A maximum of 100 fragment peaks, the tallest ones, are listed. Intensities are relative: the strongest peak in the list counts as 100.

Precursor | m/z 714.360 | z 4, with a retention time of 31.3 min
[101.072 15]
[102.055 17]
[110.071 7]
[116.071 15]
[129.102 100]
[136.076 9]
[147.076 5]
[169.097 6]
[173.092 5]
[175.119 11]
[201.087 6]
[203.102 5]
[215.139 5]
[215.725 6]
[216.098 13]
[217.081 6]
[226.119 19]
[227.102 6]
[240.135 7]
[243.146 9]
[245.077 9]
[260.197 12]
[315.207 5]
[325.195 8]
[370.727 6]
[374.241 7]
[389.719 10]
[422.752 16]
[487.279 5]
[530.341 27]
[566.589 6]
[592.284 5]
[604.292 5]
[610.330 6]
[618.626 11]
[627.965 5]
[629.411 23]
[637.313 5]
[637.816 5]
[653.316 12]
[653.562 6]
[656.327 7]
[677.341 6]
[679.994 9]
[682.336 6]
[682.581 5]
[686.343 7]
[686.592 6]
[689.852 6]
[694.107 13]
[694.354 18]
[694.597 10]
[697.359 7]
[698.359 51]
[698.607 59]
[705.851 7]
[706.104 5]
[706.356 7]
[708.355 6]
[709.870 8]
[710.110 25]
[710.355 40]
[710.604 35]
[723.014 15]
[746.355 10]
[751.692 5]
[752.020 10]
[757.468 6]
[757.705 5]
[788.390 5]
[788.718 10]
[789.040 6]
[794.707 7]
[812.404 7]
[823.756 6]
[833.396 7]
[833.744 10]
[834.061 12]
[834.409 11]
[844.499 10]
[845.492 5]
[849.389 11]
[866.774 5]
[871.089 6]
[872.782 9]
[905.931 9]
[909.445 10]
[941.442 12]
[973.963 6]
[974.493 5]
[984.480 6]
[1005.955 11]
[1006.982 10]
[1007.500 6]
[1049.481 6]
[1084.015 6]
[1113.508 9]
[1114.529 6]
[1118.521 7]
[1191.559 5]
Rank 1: KVQHEM(+15.99)EEAQERADIAESQVNKLR
Conf.: 0.90
Chemical formula: C117H196N38O43S; Backbone bonds with an ion: 10 of 23; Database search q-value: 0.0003
Peak identities:
  175.119 y1
  530.341 y4
  629.411 y5
  315.207 y5++
  757.468 y6
  844.499 y7
  422.752 y7++
  487.279 y8++
  833.744 y21+++
  909.445 y23+++
  682.336 y23++++
  849.389 b14++
  566.589 b14+++
  905.931 b15++
  604.292 b15+++
  941.442 b16++
  627.965 b16+++
  1005.955 b17++
  1049.481 b18++
  1113.508 b19++
  370.727 y6-NH3++
  834.409 b7-CH4SO
  698.359 precursor-CH4SO++++
  710.110 precursor-NH3++++
  101.072 imm. Q
  102.055 imm. E
  110.071 imm. H
  682.581 y23++++ 13C
  698.607 precursor-CH4SO++++ 13C
  710.355 precursor-NH3++++ 13C
  710.604 precursor-NH3++++ 13C2

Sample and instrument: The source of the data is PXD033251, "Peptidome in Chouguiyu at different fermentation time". The sample analysed here came from Siniperca chuatsi. Recorded for this sample: material: fermented fish (Chouguiyu); treatment: spontaneous fermentation; time: 8 days fermentation; extract: peptide extract (0.01 M HCl, ethanol deproteinised). Protease: none. Note that the data were acquired on Q Exactive HF with HCD fragmentation.